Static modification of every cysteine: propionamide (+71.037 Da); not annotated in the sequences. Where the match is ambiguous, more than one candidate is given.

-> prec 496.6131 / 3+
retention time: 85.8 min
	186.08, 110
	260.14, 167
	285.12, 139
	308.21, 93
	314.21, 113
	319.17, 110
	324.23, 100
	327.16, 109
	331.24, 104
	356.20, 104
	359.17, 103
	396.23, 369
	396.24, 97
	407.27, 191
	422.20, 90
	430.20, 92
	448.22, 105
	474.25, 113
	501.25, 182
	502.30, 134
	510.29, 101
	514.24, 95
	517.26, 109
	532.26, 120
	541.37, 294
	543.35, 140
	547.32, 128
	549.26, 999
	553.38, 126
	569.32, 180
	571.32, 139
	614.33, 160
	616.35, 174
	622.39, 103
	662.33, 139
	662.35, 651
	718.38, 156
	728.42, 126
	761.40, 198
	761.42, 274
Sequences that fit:
1) CLAAALIVLTESGR: 0.99
Elemental formula: C64H114N18O20S
Monoisotopic mass: 1486.8177 Da
Error: -0.2 ppm
Share of listed intensity explained: 42%
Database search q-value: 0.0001
Protein: Isoform M1 of Pyruvate kinase PKM (PKM, P14618-2)
Position in protein: 423-436
Measured neutral mass: 1486.817 Da
Order not shown by the fragments: C1-A3, S12-R14
Peaks accounted for:
319.17: y3 +SGR
448.22: y4 +E
549.26: y5 +T
662.35: y6 +L
761.42: y7 +V
359.17: b3 +CLA
501.25: b5 +AA
614.33: b6 +L
430.20: y4-H2O
260.14: a2
314.21: int VLT

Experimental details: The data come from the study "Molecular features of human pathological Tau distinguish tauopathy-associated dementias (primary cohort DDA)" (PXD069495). organism=Homo sapiens. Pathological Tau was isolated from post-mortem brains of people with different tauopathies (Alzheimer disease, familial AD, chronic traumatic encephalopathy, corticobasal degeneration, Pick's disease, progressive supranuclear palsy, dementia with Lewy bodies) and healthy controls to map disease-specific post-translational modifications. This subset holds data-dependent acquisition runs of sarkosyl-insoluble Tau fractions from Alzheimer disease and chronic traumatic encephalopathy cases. The sample: material: cerebral cortex; clinical group: chronic traumatic encephalopathy; extract: sarkosyl-insoluble fraction. The peptides come from proteins digested with trypsin. Note that the instrument was timsTOF Pro.